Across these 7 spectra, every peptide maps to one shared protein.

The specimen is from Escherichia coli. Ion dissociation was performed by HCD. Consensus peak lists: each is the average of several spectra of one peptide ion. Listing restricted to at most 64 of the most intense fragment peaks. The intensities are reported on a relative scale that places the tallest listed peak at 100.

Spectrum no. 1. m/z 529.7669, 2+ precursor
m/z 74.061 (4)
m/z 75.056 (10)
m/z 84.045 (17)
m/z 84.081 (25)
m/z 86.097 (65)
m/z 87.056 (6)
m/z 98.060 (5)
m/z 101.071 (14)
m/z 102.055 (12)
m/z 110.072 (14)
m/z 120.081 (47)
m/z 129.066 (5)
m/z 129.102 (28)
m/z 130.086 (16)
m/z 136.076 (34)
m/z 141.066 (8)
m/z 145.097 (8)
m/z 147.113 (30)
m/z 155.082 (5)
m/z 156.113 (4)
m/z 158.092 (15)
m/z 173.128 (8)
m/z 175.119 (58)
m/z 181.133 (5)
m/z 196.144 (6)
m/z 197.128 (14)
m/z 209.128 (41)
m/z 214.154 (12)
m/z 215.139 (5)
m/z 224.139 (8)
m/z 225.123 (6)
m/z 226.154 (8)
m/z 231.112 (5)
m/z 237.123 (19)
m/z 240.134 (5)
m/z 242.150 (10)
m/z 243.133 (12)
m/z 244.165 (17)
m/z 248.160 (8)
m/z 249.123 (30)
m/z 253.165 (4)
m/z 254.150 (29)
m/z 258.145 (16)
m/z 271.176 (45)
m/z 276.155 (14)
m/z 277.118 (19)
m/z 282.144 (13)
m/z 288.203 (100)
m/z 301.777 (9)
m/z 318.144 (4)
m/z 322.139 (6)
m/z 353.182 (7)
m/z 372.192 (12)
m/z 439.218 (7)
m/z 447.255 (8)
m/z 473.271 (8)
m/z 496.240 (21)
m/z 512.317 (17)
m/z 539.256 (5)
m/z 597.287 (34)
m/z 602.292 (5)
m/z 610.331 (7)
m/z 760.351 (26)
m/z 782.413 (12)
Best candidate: FEATHGTAPK - firm
Matched peaks:
74.061,imm. T
84.045,imm. E-H2O
84.081,imm. K-NH3
102.055,imm. E
110.072,imm. H
120.081,imm. F
129.102,y1-H2O
130.086,y1-NH3
147.113,y1
226.154,y2-H2O
244.165,y2
249.123,a2
277.118,b2
473.271,y5
610.331,y6
782.413,y8

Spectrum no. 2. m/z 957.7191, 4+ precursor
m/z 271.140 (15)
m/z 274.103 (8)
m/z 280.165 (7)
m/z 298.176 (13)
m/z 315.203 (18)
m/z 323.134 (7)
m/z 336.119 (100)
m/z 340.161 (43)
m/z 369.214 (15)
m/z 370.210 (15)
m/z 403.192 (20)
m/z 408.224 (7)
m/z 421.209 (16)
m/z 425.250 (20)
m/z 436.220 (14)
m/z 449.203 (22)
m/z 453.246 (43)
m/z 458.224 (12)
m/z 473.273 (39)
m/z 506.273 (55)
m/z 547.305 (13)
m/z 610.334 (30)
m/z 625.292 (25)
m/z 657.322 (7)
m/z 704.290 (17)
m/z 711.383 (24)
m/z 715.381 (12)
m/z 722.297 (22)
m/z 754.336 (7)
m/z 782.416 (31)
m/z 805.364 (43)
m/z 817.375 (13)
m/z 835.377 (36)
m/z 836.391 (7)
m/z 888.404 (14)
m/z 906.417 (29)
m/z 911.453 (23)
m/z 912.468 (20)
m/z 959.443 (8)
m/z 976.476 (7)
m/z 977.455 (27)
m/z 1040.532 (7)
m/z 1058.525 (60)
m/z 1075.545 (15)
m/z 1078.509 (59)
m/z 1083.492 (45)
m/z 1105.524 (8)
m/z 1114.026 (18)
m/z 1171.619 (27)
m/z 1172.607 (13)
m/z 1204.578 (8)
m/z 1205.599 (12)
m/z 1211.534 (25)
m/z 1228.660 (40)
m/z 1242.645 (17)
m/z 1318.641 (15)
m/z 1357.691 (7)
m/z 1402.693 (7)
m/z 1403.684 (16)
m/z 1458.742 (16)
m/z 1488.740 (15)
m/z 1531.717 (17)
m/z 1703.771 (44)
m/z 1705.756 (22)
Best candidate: GDYISDALAAQVGGIGIAPGANIGDEC[Carbamidomethyl]ALFEATHGTAPK - firm
Matched peaks:
271.140,int. AAQ
274.103,int. SDA
298.176,y3-NH3
315.203,y3
336.119,b3
340.161,int. PGAN
370.210,int. AAQV
421.209,a4
449.203,b4
453.246,int. PGANI
473.273,y5
610.334,y6
704.290,b7-H2O
711.383,y7
722.297,b7
782.416,y8
817.375,b8-H2O
835.377,b8
836.391,b8 13C
888.404,b9-H2O
906.417,b9
911.453,y9
912.468,y9 13C
959.443,b10-H2O
977.455,b10
1040.532,y10-H2O
1058.525,y10
1078.509,y21 2+
1105.524,b11
1114.026,y22 2+
1171.619,y11
1172.607,y11 13C
1204.578,b12
1242.645,y12
1318.641,b14
1402.693,y13
1488.740,b16
1531.717,y14
1703.771,y16

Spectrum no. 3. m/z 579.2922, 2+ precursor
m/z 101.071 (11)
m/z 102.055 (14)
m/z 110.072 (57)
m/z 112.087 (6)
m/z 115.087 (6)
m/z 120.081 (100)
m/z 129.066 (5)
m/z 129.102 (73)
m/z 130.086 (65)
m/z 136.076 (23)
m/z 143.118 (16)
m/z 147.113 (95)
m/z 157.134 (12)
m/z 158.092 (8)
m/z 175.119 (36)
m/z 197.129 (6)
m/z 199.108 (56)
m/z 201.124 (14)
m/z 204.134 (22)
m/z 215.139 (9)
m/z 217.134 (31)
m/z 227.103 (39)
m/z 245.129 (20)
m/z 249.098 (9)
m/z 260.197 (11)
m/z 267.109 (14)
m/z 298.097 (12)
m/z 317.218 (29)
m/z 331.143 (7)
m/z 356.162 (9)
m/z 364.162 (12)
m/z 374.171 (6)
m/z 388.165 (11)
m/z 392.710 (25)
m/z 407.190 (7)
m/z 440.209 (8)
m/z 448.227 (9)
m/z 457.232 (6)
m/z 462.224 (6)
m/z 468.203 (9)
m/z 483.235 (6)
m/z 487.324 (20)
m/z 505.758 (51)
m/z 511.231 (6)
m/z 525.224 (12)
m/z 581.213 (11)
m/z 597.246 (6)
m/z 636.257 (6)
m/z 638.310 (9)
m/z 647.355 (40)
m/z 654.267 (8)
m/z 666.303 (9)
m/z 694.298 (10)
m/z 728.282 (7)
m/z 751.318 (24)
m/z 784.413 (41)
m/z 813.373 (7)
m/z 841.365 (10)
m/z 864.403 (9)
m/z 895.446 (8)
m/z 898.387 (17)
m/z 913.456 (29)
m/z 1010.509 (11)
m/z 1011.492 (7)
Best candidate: FPEHC[Carbamidomethyl]GIGIK - firm
Matched peaks:
102.055,imm. E
110.072,imm. H
120.081,imm. F
129.102,y1-H2O
130.086,y1-NH3
147.113,y1
199.108,int. PE-CO
217.134,a2
227.103,int. PE
245.129,b2
249.098,int. EH-H2O
260.197,y2
267.109,int. EH
298.097,int. HC[Carbamidomethyl]
317.218,y3
331.143,int. C[Carbamidomethyl]GI
356.162,b3-H2O
364.162,int. PEH
374.171,b3
388.165,int. C[Carbamidomethyl]GIG
392.710,y7 2+
448.227,y8-H2O 2+
457.232,y8 2+
468.203,int. HC[Carbamidomethyl]GI
483.235,a4
487.324,y5
505.758,y9 2+
511.231,b4
581.213,int. PEHC[Carbamidomethyl]G
647.355,y6
694.298,int. PEHC[Carbamidomethyl]GI
728.282,b6
784.413,y7
813.373,a7
841.365,b7
895.446,y8-H2O
898.387,b8
913.456,y8
1010.509,y9

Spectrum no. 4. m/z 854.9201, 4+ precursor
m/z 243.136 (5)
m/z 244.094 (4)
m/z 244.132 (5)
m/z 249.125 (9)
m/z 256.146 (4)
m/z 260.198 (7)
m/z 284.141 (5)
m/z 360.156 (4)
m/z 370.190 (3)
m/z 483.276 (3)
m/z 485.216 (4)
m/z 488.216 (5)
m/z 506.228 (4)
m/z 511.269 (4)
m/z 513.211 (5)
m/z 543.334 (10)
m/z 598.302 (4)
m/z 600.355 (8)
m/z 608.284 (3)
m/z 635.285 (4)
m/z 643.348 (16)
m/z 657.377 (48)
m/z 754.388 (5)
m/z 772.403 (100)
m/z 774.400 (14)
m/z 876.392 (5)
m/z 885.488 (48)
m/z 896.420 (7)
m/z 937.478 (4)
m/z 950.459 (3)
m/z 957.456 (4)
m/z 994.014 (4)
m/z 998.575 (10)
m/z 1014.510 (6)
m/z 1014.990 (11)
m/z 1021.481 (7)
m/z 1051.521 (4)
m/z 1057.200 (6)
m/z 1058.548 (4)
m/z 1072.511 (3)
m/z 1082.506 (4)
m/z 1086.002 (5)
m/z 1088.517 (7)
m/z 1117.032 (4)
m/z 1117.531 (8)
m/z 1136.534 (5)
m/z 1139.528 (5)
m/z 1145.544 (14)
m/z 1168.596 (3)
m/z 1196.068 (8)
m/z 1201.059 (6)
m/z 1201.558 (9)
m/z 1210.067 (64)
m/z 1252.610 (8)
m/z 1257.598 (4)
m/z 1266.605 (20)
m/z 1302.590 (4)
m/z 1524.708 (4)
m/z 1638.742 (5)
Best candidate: FTEGAFKDWGYQLAREEFGGELIDGGPWLK - firm
Matched peaks:
243.136,int. EL
244.094,int. GGE
244.132,int. KD
249.125,b2
256.146,int. PW-CO
260.198,y2
284.141,int. PW
360.156,b3-H2O
488.216,b5-H2O
506.228,b5
543.334,y4
600.355,y5
635.285,b6-H2O
657.377,y6
754.388,y7-H2O
772.403,y7
885.488,y8
896.420,b8
937.478,y17 2+
950.459,b16 2+
994.014,y18 2+
998.575,y9
1014.990,b17 2+
1082.506,b9
1088.517,b18 2+
1117.032,b19 2+
1117.531,b19 2+ 13C
1136.534,b20-H2O 2+
1139.528,b10
1145.544,b20 2+
1201.059,b21-H2O 2+
1201.558,b21-NH3 2+
1210.067,b21 2+
1252.610,y22-NH3 2+
1257.598,b22-H2O 2+
1266.605,b22 2+
1302.590,b11

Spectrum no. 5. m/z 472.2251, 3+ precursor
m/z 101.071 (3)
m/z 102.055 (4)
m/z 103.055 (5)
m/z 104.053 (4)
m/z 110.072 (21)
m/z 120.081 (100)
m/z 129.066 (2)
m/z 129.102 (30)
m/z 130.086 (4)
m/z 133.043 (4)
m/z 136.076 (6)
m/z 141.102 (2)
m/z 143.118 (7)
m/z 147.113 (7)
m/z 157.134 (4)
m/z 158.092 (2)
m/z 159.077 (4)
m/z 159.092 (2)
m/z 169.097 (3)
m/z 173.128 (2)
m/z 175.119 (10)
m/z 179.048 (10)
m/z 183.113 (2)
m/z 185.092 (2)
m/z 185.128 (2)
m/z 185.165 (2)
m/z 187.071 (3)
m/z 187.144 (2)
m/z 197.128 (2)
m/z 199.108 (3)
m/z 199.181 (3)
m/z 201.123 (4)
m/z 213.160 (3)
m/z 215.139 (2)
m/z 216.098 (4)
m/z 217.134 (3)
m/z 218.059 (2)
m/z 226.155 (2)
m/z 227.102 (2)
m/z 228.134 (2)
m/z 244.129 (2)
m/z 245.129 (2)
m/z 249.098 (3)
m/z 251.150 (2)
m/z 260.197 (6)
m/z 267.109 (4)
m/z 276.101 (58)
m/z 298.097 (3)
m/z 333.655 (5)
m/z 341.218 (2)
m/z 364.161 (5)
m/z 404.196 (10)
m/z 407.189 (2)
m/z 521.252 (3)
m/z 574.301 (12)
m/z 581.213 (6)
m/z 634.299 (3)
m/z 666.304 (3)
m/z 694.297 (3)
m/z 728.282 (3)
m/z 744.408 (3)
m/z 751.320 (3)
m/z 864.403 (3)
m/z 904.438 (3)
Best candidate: FPEHC[Carbamidomethyl]GIGIKPC[Carbamidomethyl] - firm
Matched peaks:
102.055,imm. E
110.072,imm. H
120.081,imm. F
133.043,imm. C(cam)
179.048,y1
199.108,int. PE-CO
217.134,a2
218.059,int. C[Carbamidomethyl]G
226.155,int. KP
227.102,int. PE
228.134,int. GIG
245.129,b2
249.098,int. EH-H2O
267.109,int. EH
276.101,y2
298.097,int. HC[Carbamidomethyl]
341.218,int. GIGI
364.161,int. PEH
404.196,y3
521.252,y9 2+
574.301,y5
581.213,int. PEHC[Carbamidomethyl]G
634.299,y11 2+
694.297,int. PEHC[Carbamidomethyl]GI
728.282,b6
744.408,y7
904.438,y8

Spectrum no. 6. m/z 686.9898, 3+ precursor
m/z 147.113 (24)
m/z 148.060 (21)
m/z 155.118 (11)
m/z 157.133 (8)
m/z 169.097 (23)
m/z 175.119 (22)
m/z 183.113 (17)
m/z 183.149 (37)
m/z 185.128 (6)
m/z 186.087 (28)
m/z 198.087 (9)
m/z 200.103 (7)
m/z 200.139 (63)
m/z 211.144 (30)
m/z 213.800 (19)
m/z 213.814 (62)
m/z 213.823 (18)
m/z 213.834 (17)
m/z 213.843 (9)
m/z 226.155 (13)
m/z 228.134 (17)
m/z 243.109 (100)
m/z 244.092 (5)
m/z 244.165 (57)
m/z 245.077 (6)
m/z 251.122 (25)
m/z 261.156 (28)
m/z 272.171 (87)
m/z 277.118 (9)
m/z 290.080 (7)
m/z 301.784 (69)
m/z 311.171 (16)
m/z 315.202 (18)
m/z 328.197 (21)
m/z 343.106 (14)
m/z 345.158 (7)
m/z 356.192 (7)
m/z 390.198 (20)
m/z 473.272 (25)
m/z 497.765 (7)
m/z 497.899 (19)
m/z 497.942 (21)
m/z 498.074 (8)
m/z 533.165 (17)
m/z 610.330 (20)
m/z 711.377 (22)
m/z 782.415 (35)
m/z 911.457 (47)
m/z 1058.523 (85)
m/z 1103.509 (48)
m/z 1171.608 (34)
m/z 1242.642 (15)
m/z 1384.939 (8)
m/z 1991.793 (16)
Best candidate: GANIGDEC[Carbamidomethyl]ALFEATHGTAPK - firm
Matched peaks:
147.113,y1
226.155,y2-H2O
228.134,y5-H2O 2+
243.109,b3
244.165,y2
315.202,y3
328.197,a4
345.158,int. C[Carbamidomethyl]AL
356.192,b4
390.198,int. LFE
473.272,y5
610.330,y6
711.377,y7
782.415,y8
911.457,y9
1058.523,y10
1171.608,y11
1242.642,y12

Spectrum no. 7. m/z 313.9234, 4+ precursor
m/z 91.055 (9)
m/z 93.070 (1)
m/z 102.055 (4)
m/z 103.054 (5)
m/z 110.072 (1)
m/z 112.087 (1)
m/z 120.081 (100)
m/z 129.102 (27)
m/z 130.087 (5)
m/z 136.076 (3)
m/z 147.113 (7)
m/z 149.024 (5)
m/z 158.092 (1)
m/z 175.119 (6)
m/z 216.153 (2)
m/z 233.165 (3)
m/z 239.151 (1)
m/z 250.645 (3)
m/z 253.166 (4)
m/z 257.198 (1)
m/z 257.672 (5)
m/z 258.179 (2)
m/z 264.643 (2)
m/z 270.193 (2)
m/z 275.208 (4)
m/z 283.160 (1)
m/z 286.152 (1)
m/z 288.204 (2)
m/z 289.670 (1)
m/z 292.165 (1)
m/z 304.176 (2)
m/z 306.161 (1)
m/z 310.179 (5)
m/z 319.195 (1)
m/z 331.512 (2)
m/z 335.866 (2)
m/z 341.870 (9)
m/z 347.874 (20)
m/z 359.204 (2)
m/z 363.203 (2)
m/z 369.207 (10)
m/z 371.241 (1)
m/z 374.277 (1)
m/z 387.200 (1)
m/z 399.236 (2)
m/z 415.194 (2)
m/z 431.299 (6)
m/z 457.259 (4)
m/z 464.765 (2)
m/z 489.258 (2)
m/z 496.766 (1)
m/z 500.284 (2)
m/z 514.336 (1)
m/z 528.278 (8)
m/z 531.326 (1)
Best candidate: FLREEM[Oxidation]GVKK - firm
Matched peaks:
102.055,imm. E
112.087,imm. R-NH3
120.081,imm. F
129.102,y1-H2O
130.087,y1-NH3
147.113,y1
216.153,y4 2+
233.165,a2
257.198,y2-H2O
257.672,y5-CH4SO 2+
258.179,y2-NH3
270.193,int. LR
275.208,y2
286.152,int. RE
289.670,y5 2+
331.512,y8 3+
369.207,y9 3+
374.277,y3
399.236,int. LRE
415.194,int. REE
431.299,y4
464.765,y8-CH4SO 2+
496.766,y8 2+
514.336,y5-CH4SO
528.278,int. LREE

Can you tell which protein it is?
Isocitrate dehydrogenase [NADP] (icd, P08200).

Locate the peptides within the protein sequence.
FLREEMGVKK (178-187), FPEHCGIGIK (190-199), FPEHCGIGIKPC (190-201), FTEGAFKDWGYQLAREEFGGELIDGGPWLK (236-265), GDYISDALAAQVGGIGIAPGANIGDECALFEATHGTAPK (306-344), GANIGDECALFEATHGTAPK (325-344), FEATHGTAPK (335-344).

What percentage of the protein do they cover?
22% of the protein: 91 of 416 residues.